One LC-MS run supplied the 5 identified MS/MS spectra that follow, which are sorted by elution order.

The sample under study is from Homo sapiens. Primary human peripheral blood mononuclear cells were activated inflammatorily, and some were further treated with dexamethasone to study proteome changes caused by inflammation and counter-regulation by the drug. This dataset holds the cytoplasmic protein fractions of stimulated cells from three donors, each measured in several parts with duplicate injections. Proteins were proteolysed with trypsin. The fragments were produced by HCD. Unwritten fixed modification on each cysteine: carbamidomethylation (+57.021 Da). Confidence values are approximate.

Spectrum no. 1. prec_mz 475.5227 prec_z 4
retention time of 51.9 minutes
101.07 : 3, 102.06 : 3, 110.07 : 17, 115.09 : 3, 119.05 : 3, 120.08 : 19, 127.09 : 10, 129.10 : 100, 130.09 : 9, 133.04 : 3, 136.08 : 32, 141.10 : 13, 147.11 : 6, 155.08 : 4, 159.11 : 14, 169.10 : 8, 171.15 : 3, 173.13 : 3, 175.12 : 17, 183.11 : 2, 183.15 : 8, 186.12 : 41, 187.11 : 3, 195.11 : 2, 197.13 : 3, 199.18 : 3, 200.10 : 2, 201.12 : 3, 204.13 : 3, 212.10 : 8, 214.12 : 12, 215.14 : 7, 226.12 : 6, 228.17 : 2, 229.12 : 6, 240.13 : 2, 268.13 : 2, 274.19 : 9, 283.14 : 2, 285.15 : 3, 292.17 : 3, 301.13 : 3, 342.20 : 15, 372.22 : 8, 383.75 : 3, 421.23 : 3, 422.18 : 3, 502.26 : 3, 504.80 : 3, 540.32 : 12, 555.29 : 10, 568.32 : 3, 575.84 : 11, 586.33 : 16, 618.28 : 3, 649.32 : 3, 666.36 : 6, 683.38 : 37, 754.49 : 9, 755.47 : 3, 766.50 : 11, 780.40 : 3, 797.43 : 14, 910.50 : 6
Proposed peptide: VKEYKVEILNPPREGK (fairly confident, 90%)
Intensity explained: 52%
Organism: Homo sapiens
Interpreted peaks:
147.11 → y1
204.13 → y2
586.33 → y5
683.38 → y6
342.20 → y6++
797.43 → y7
910.50 → y8
228.17 → b2
129.10 → y1-H2O
130.09 → y1-NH3
186.12 → y2-H2O
187.11 → y2-NH3
568.32 → y5-H2O
285.15 → y5-NH3++
666.36 → y6-NH3
780.40 → y7-NH3
502.26 → b4-H2O
102.06 → imm E
136.08 → imm Y

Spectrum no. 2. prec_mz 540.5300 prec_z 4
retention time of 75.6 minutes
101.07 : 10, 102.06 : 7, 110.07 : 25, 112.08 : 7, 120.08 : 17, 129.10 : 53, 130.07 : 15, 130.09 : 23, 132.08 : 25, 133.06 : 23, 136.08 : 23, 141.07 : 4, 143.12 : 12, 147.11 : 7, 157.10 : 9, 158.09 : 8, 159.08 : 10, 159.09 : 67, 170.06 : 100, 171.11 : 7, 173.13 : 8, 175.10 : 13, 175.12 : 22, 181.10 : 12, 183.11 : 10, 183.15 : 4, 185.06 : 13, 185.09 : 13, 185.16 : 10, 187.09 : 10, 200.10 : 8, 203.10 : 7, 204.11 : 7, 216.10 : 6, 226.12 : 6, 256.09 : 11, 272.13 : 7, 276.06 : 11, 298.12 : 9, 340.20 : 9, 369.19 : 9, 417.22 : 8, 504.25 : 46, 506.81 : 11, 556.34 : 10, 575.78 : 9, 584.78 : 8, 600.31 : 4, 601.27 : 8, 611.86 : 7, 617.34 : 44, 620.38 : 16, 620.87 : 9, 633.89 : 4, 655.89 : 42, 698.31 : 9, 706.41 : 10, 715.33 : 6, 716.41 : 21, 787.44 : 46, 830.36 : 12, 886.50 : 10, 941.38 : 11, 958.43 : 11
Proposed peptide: WQVSREDQDKVAVLSQNR picked at isotope +1 (fairly confident, 90%)
Intensity explained: 30%
Organism: Homo sapiens
Interpreted peaks:
175.12 → y1
417.22 → y3
504.25 → y4
617.34 → y5
716.41 → y6
787.44 → y7
886.50 → y8
158.09 → y1-NH3
272.13 → y2-NH3
600.31 → y5-NH3
298.12 → b2-NH3
101.07 → imm Q
102.06 → imm E
159.09 → imm W

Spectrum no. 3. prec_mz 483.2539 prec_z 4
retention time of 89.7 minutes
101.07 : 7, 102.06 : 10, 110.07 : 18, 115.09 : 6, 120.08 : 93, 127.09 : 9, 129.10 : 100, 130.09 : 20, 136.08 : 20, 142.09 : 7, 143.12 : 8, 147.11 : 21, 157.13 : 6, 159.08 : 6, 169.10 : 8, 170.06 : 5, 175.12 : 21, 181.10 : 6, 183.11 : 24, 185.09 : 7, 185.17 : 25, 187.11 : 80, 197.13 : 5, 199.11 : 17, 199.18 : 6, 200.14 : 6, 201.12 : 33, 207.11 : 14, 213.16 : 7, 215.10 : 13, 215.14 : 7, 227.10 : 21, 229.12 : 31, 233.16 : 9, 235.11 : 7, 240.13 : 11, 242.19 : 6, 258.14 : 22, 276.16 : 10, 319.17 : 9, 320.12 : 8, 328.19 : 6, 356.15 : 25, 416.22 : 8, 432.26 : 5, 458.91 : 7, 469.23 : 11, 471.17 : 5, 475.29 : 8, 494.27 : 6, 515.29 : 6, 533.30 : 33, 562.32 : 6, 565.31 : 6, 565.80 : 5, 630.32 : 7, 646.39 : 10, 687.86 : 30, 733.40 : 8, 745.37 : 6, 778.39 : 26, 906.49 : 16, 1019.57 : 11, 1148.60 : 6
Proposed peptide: IDVLDPEELKSESAKEK (confident, 99%)
Intensity explained: 42%
Organism: Homo sapiens
Interpreted peaks:
147.11 → y1
276.16 → y2
475.29 → y4
562.32 → y5
778.39 → y7
906.49 → y8
1019.57 → y9
1148.60 → y10
687.86 → y12++
458.91 → y12+++
745.37 → y13++
229.12 → b2
328.19 → b3
129.10 → y1-H2O
130.09 → y1-NH3
258.14 → y2-H2O
565.80 → y10-H2O++
630.32 → y11-H2O++
201.12 → a2
356.15 → internal PEE
469.23 → internal PEEL
471.17 → internal DPEE
102.06 → imm E

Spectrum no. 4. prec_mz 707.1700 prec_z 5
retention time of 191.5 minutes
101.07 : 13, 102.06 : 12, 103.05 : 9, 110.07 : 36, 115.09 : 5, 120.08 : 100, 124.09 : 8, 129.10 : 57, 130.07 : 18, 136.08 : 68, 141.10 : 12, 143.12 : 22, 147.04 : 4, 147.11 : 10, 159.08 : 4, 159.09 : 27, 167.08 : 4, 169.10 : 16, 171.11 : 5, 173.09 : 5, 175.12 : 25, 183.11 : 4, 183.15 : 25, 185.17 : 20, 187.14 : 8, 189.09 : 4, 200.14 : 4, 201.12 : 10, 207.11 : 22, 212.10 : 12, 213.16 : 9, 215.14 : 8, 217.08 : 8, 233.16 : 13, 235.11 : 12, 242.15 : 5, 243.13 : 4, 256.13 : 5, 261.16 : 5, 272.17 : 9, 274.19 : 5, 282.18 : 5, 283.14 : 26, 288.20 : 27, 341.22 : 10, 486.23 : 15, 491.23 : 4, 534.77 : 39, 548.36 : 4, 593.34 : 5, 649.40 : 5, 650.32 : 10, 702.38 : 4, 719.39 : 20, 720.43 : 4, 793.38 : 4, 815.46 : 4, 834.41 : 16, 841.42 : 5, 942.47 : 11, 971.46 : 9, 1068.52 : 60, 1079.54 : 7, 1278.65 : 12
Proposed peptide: VIQAQTAFSANPANPAILSEASAPIPHDGNLYPR picked at isotope +1 (fairly confident, 85%) / something unlisted (doubtful, 15%)
Intensity explained: 65%
Organism: Homo sapiens
Interpreted peaks:
175.12 → y1
272.17 → y2
719.39 → y6
834.41 → y7
971.46 → y8
486.23 → y8++
1068.52 → y9
534.77 → y9++
1278.65 → y11
213.16 → b2
341.22 → b3
185.17 → a2
141.10 → internal PA-CO
159.08 → internal SA
169.10 → internal PA
173.09 → internal TA
183.11 → internal LS-H2O
189.09 → internal SE-CO
201.12 → internal LS
207.11 → internal FS-CO
212.10 → internal NP
217.08 → internal SE
235.11 → internal FS
242.15 → internal IQ
256.13 → internal SAP
282.18 → internal PAI
283.14 → internal ANP
101.07 → imm Q
102.06 → imm E
110.07 → imm H
120.08 → imm F
136.08 → imm Y

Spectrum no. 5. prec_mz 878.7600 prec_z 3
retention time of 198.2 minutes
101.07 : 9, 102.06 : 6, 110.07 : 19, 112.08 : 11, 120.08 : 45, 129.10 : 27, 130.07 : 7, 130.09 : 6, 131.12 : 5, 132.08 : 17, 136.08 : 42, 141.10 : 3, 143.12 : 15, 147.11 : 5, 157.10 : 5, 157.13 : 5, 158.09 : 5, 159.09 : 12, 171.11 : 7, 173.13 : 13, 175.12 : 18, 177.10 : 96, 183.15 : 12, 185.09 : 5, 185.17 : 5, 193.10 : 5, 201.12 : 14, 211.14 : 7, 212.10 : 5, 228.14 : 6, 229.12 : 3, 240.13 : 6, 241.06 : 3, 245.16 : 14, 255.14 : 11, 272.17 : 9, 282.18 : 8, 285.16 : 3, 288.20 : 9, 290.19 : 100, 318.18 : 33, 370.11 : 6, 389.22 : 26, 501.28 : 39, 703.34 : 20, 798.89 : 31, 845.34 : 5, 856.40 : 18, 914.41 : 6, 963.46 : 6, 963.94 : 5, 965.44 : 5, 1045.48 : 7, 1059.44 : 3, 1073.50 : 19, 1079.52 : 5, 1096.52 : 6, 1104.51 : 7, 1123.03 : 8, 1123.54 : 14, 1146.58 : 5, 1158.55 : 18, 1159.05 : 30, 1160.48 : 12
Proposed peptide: (+42.01)-FISVGYVDDTQFVRFDSDAASPR (fairly confident, 90%)
Intensity explained: 33%
Interpreted peaks:
175.12 → y1
272.17 → y2
501.28 → y5
703.34 → y7
965.44 → y9
798.89 → y14++
856.40 → y15++
963.46 → y17++
1073.50 → y19++
1123.03 → y20++
158.09 → y1-NH3
255.14 → y2-NH3
1104.51 → y10-NH3
285.16 → b2-H2O
101.07 → imm Q
120.08 → imm F
136.08 → imm Y
1123.54 → y20++ isotope